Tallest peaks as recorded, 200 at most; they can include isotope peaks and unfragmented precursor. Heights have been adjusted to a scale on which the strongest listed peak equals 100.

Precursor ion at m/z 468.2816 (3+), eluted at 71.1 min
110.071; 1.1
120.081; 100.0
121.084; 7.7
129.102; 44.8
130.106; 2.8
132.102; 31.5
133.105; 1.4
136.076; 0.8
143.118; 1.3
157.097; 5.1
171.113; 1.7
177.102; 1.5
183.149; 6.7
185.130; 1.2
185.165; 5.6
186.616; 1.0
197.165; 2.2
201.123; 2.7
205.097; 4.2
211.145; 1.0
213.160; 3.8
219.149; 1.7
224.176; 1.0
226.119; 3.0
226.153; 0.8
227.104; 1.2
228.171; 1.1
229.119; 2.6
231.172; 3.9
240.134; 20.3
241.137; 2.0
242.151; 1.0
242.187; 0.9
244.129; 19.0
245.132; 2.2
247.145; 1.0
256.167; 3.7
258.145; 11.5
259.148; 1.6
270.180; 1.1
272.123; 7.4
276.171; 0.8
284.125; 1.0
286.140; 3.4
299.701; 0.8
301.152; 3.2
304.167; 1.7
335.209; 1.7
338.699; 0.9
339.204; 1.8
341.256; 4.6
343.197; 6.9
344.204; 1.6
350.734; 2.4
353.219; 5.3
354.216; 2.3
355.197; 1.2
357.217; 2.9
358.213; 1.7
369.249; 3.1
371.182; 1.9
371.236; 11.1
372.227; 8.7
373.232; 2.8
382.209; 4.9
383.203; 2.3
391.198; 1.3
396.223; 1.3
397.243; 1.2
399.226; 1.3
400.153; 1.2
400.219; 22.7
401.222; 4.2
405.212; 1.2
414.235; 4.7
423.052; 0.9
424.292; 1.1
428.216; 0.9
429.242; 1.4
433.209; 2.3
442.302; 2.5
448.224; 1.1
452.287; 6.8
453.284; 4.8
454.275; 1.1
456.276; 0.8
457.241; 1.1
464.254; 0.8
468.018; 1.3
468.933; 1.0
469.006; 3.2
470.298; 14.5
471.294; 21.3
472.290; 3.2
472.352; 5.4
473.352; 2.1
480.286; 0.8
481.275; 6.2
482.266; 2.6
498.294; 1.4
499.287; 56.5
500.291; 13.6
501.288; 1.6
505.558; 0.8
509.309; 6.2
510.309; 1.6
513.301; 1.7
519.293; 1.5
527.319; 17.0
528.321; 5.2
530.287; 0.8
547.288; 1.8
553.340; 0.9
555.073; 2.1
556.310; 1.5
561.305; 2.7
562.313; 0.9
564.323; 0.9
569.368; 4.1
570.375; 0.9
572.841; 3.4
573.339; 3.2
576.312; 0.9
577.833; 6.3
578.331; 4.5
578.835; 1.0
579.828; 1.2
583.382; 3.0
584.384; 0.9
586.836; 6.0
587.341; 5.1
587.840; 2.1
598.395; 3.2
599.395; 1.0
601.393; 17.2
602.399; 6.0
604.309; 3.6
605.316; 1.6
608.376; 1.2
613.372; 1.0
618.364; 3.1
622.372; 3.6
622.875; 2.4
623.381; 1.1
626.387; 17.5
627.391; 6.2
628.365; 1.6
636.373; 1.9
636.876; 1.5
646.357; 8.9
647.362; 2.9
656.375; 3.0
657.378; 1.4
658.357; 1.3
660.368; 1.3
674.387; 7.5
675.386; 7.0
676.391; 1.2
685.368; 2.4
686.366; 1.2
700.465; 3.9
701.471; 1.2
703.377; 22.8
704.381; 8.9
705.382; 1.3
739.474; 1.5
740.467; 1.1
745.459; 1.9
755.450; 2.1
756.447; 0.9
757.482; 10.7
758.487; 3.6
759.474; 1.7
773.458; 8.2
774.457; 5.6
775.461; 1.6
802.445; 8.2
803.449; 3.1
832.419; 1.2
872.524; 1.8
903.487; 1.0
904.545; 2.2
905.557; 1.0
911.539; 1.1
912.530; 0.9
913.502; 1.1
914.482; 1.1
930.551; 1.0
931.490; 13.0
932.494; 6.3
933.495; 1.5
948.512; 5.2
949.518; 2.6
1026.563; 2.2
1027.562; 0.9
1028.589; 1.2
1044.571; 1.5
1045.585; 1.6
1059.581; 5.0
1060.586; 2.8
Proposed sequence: KDGVVFGVEKLVL - almost certain, 99%
Elemental formula: C66H111N15O18; Calculated monoisotopic mass: 1401.8232 Da; Precursor error: -0.1 ppm; Share of listed intensity explained: 71%; Backbone bonds with an ion: 11 of 12; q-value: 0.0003; Species: Homo sapiens; Observed mass: 1401.823 Da
Peak identities: F immonium 120.081 | F immonium M+1 121.084 | int. GV-CO 129.102 | int. GV-CO M+1 130.106 | y1 132.102 | y1 M+1 133.105 | int. GV 157.097 | int. FG-CO 177.102 | int. VE-CO 201.123 | int. FG 205.097 | y2-H2O 213.160 | int. VF-CO 219.149 | b2-H2O 226.119 | b2-NH3 227.104 | int. VE 229.119 | y2 231.172 | int. EK-H2O 240.134 | int. EK-H2O M+1 241.137 | int. KL 242.187 | b2 244.129 | b2 M+1 245.132 | int. VF 247.145 | int. GVV 256.167 | int. EK 258.145 | int. EK M+1 259.148 | int. DGV 272.123 | b3-NH3 284.125 | int. GVE 286.140 | b3 301.152 | int. VFG 304.167 | int. KLV 341.256 | y6++ 350.734 | a4 372.227 | a4 M+1 373.232 | b4-H2O 382.209 | b4 400.219 | b4 M+1 401.222 | int. GVEK 414.235 | int. FGVE 433.209 | b9-H2O++ 457.241 | int. VEKL 470.298 | a5 471.294 | y4 472.352 | y4 M+1 473.352 | b5-H2O 481.275 | b5-NH3 482.266 | b5 499.287 | b5 M+1 500.291 | b11-H2O++ 577.833 | b11-H2O++ M+1 578.331 | b11-H2O++ M+2 578.835 | y5-H2O 583.382 | y5-H2O M+1 584.384 | b11++ 586.836 | b11++ M+1 587.341 | b11++ M+2 587.840 | y5 601.393 | y5 M+1 602.399 | a6 618.364 | b12++ 636.373 | b12++ M+1 636.876 | b6 646.357 | b6 M+1 647.362 | a7 675.386 | a7 M+1 676.391 | b7-H2O 685.368 | b7-H2O M+1 686.366 | y6 700.465 | y6 M+1 701.471 | b7 703.377 | b7 M+1 704.381 | b7 M+2 705.382 | y7-H2O 739.474 | y7 757.482 | y7 M+1 758.487 | a8 774.457 | a8 M+1 775.461 | b8 802.445 | b8 M+1 803.449 | y8 904.545 | y8 M+1 905.557 | b9 931.490 | b9 M+1 932.494 | b9 M+2 933.495 | b10 1059.581 | b10 M+1 1060.586

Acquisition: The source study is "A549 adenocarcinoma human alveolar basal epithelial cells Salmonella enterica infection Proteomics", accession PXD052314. Species in the dataset: Escherichia coli and Homo sapiens. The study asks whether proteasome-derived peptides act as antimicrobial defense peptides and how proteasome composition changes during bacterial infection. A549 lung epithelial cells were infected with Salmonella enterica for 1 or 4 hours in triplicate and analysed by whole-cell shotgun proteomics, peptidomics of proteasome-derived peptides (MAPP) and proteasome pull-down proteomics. Recorded for this sample: strain: A549; material: cells. Digestion: none; peptides measured without protease treatment. MS instrument: Orbitrap Exploris 480 | fragmentation: HCD.